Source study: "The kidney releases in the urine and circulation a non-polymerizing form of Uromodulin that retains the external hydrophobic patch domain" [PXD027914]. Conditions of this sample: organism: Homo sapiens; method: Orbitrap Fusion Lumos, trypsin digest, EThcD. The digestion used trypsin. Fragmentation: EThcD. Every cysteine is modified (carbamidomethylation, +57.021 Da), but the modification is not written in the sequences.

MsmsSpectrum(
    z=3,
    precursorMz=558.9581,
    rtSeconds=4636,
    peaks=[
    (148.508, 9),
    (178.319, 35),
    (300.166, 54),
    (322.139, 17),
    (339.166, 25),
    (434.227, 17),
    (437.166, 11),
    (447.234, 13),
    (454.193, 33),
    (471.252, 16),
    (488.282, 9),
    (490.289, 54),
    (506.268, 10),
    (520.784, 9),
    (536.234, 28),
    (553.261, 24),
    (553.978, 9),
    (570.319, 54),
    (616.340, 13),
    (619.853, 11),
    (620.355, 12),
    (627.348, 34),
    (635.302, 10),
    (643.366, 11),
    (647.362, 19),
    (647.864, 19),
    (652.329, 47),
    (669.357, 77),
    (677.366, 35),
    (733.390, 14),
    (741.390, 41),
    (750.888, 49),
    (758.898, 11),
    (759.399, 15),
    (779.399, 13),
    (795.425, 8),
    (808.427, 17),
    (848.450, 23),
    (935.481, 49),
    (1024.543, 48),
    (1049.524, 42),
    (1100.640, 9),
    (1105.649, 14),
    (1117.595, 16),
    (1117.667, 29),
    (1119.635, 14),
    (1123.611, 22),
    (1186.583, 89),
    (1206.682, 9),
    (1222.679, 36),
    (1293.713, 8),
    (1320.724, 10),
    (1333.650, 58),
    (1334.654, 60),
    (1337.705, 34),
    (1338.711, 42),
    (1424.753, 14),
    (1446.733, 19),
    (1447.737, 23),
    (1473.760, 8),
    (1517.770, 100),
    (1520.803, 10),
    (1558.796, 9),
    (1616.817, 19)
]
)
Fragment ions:
| m/z | ion |
|---|---|
| 643.366 | y5 |
| 471.252 | y8²⁺ |
| 520.784 | y9²⁺ |
| 570.319 | y10²⁺ |
| 619.853 | y11²⁺ |
| 677.366 | y12²⁺ |
| 758.898 | y13²⁺ |
| 506.268 | y13³⁺ |
| 490.289 | z4 |
| 627.348 | z5 |
| 741.390 | z6 |
| 1024.543 | z9 |
| 1123.611 | z10 |
| 1222.679 | z11 |
| 1337.705 | z12 |
| 669.357 | z12²⁺ |
| 779.399 | z14²⁺ |
| 322.139 | b3 |
| 437.166 | b4 |
| 536.234 | b5 |
| 635.302 | b6 |
| 339.166 | c3 |
| 454.193 | c4 |
| 553.261 | c5 |
| 652.329 | c6 |
| 848.450 | c8 |
| 935.481 | c9 |
| 1049.524 | c10 |
| 1186.583 | c11 |
| 1333.650 | c12 |
| 1446.733 | c13 |
| 1517.770 | c14 |
| 1338.711 | z12+H |
| 1558.796 | z14+H |
| 620.355 | y11²⁺ M+1 |
| 759.399 | y13²⁺ M+1 |
| 1334.654 | c12 M+1 |
| 1447.737 | c13 M+1 |
Best candidate: TGYDVVVPSNHFLAR
Match confidence: 99%
Theoretical neutral mass: 1673.8526 Da; Intensity explained: 74%; Bonds covered: 14 of 14; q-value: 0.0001; Stretches of unproven order: none